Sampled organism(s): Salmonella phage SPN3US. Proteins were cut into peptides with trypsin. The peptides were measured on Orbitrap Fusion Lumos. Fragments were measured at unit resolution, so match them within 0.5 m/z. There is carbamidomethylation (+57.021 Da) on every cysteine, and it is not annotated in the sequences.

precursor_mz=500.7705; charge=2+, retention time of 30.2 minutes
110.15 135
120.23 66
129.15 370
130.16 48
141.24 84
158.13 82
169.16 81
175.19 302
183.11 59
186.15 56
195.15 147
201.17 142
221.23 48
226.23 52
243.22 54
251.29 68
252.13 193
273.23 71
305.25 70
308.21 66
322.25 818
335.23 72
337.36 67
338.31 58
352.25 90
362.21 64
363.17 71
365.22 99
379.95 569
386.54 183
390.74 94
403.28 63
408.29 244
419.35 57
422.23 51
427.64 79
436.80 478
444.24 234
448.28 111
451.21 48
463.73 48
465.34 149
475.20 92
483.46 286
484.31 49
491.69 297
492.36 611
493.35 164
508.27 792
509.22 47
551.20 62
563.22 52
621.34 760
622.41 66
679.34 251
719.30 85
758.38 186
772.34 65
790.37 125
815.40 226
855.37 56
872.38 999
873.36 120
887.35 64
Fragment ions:
m/z 175.19: y1
m/z 322.25: y2
m/z 451.21: y3
m/z 508.27: y4
m/z 621.34: y5
m/z 758.38: y6
m/z 379.95: y6++
m/z 815.40: y7
m/z 408.29: y7++
m/z 872.38: y8
m/z 436.80: y8++
m/z 186.15: b2
m/z 243.22: b3
m/z 679.34: b7
m/z 305.25: y2-NH3
m/z 855.37: y8-NH3
m/z 169.16: b2-NH3
m/z 226.23: b3-NH3
m/z 362.21: b4-H2O
m/z 363.17: b4-NH3
m/z 475.20: b5-H2O
m/z 352.25: a4
m/z 158.13: a2 or y1-NH3
m/z 491.69: parent-H2O++
m/z 110.15: imm(H)
m/z 509.22: y4 13C
m/z 622.41: y5 13C
m/z 873.36: y8 13C
First choice: KGGHLGEFR [0.99]
Formula: C44H69N15O12; Matched intensity: 62%; Bond coverage: 8 of 8; Observed mass: 999.526 Da